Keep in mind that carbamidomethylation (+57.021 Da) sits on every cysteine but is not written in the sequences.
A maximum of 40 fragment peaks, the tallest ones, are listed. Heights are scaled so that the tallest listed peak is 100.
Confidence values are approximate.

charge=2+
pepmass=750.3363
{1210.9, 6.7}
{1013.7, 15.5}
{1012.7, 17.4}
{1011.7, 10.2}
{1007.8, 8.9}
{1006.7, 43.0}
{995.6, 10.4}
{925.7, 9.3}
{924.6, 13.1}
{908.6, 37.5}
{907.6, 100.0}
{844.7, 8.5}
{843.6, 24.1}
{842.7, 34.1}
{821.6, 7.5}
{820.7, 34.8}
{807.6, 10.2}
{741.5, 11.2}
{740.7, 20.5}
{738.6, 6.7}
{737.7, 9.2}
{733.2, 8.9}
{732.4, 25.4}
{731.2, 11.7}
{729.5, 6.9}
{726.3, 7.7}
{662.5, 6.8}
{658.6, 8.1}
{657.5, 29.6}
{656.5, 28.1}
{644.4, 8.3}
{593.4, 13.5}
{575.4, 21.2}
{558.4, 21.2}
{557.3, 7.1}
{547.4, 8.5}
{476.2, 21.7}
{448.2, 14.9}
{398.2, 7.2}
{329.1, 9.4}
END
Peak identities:
| m/z | ion |
|---|---|
| 398.2 | y4 |
| 558.4 | y5 |
| 575.4 | b5-H2O |
| 593.4 | b5 |
| 657.5 | y6 |
| 658.6 | y6 13C |
| 662.5 | b6-H2O |
| 820.7 | y7 |
| 821.6 | y7 13C |
| 907.6 | y8 |
| 908.6 | y8 13C |
| 924.6 | b8-H2O |
| 925.7 | b8-H2O 13C |
| 1006.7 | y9 |
| 1007.8 | y9 13C |
| 1210.9 | y11 |
Likeliest peptide: ECGFVSYVCPGPK
Certainty: almost certain
Elemental formula: C66H98N16O20S2
Calculated mass: 1498.6585 Da
Explained intensity: 52%
Bond coverage: 7 of 12
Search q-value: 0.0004
Observed mass: 1498.658 Da
Order not fixed by the main ion series: E1-C2, G3-F4, P10-K13

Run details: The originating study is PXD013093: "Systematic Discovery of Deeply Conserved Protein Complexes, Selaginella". Derived from Selaginella moellendorffii. Recorded for this sample: run type: fraction series; material: green tissue; extract: native protein extract, size exclusion chromatography; fraction: SEC fraction 33. Proteins were cut into peptides with trypsin. Measured on Orbitrap Fusion Lumos. Low-resolution MS/MS; allow 0.5 m/z on fragment masses.